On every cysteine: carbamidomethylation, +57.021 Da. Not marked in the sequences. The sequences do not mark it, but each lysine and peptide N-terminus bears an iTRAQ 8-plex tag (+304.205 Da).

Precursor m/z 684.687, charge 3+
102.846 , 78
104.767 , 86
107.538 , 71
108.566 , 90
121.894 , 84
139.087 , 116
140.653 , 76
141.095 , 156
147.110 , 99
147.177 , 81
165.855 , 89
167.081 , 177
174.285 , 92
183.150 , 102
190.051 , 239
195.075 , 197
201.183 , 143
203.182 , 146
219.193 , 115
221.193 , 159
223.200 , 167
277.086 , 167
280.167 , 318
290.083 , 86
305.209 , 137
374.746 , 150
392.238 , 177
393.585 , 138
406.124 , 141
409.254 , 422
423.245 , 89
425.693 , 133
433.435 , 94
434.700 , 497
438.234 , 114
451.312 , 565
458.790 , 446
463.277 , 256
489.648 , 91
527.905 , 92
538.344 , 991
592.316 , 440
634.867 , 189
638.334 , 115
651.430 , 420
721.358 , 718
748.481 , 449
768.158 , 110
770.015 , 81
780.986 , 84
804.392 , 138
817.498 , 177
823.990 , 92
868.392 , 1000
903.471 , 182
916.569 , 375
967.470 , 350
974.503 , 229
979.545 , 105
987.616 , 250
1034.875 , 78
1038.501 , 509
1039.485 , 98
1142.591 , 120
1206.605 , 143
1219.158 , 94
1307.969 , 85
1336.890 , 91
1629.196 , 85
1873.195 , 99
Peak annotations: b_5+ 868.392, y_2+ 538.344, b_4+ 721.358, y_1+ 451.312, b_7+ 1038.501, y_4+ 748.481, y_6-H3PO4++ 458.790, b_3+ 592.316, y_5-H3PO4++ 409.254, y_3+ 651.430, y_6-H3PO4+ 916.569, b_6+ 967.470, b_2+ 463.277, y_7-H3PO4+ 987.616, b_7-CH4SO+ 974.503, y_5-H3PO4+ 817.498, b_1+ 392.238, y_4++ 374.746, b_9-H3PO4+ 1206.605, int EEM[Oxidation] 406.124, b_5-CH4SO+ 804.392, tag ion 305.209
What it could be:
* SAEEM[Oxidation]VAVS[Phospho]PLSK | firm
Intensity explained: 58%; Bond coverage: 11 of 12; Taxon: Phaeodactylum tricornutum

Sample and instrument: The analysed material came from Phaeodactylum tricornutum. Sample details: material: cells. Digestion was done with trypsin. Measured on LTQ Orbitrap Velos.